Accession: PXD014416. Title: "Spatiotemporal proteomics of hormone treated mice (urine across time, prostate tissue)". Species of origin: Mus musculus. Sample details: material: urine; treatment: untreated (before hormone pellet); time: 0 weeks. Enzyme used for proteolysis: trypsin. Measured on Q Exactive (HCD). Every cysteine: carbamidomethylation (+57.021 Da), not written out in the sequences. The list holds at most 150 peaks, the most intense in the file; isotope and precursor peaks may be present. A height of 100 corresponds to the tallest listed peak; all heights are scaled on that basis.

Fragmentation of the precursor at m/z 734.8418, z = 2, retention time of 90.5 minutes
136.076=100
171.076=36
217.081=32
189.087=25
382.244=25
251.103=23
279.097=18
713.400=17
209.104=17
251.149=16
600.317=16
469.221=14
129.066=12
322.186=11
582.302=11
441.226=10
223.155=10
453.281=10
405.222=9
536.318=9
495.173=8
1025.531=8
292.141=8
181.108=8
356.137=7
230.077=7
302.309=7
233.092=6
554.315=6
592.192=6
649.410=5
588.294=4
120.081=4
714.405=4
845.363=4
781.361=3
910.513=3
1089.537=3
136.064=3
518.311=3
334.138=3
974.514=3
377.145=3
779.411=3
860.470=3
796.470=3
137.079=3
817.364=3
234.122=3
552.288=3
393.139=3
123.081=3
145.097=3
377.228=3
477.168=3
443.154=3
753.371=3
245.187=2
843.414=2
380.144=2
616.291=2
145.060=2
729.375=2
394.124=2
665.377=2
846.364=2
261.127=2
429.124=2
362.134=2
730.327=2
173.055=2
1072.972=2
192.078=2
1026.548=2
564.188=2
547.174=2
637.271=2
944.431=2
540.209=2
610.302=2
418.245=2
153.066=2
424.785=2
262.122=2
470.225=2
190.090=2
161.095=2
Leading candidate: TDYDNFLM[+15.9949]AHLI - confident
PTMs: oxidation on M8 | Elemental formula: C66H97N15O21S | Monoisotopic mass: 1467.6704 Da | Explained intensity: 67%
Labelled peaks:
245.187: y2
382.244: y3
453.281: y4
600.317: y5
713.400: y6
860.470: y7
974.514: y8
1089.537: y9
217.081: b2
380.144: b3
495.173: b4
536.318: y5-CH4SO
796.470: y7-CH4SO
910.513: y8-CH4SO
362.134: b3-H2O
592.192: b5-NH3
189.087: a2
181.108: int. AH-CO
209.104: int. AH
223.155: int. HL-CO
230.077: int. DN
251.103: int. DY-CO
251.149: int. HL
261.127: int. LM[+15.9949]
279.097: int. DY
322.186: int. AHL
356.137: int. M[+15.9949]AH
377.145: int. DNF
393.139: int. YDN
394.124: int. DYD
469.221: int. LM[+15.9949]AH
540.209: int. YDNF
120.081: F immonium
136.076: Y immonium
137.079: Y immonium 13C
190.090: a2 13C
470.225: int. LM[+15.9949]AH 13C
714.405: y6 13C